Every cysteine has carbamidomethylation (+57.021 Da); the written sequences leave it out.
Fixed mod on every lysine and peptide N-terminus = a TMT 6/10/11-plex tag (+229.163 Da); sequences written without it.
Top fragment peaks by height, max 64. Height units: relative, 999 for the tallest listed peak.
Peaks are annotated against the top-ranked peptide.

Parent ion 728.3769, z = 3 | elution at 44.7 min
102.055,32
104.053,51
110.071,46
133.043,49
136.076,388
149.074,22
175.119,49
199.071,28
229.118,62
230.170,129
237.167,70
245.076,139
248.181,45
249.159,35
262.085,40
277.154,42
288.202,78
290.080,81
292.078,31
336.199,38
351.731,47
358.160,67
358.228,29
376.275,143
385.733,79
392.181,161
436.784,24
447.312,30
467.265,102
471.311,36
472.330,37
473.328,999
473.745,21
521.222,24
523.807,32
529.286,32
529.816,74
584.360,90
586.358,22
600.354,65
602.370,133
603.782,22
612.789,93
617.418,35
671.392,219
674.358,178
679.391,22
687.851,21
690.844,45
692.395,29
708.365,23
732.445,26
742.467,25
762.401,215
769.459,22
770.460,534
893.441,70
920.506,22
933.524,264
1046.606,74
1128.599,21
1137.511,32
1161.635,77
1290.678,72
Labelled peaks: 473.328: y2+, 770.460: b5+, 136.076: Y immonium, 933.524: b6+, 671.392: b4+, 762.401: y4+, 392.181: int(YLD), 376.275: y1+, 245.076: int(DE), 602.370: y3+, 230.170: cleaved tag, 584.360: y3-H2O+, 290.080: int(CE), 1161.635: b8+, 1046.606: b7+, 1290.678: b9+, 237.167: y2++, 893.441: y5+, 358.160: int(LDE), 600.354: b3+, 229.118: int(LD), 104.053: M immonium, 133.043: C(cam) immonium, 277.154: int(YL), 262.085: int(CE-CO), 471.311: b2+, 249.159: int(YL-CO), 1137.511: y7+, 102.055: E immonium, 292.078: int(MC), 358.228: b1+, 742.467: a5+, 521.222: int(YLDE)
Peptide: QIEAVYLDEMCEPK (0.99)
PTMs: only the fixed ones
Chemical formula: C90[13C]8H157N19[15N]2O30S2
Theoretical neutral mass: 2182.1056 Da
Precursor error: +1.5 ppm
Matched intensity: 77%
Bonds covered: 13 of 13
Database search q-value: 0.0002
Measured neutral mass: 2182.109 Da
Stretches of unproven order: none

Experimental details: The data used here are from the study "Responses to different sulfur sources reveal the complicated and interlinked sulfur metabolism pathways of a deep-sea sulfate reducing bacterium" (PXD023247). The sample originates from Oceanidesulfovibrio marinus. Sample conditions: run type: fraction series; strain: CS1; material: cells. Protease for the digest: trypsin. Precursors were fragmented using HCD; instrument: Q Exactive Plus.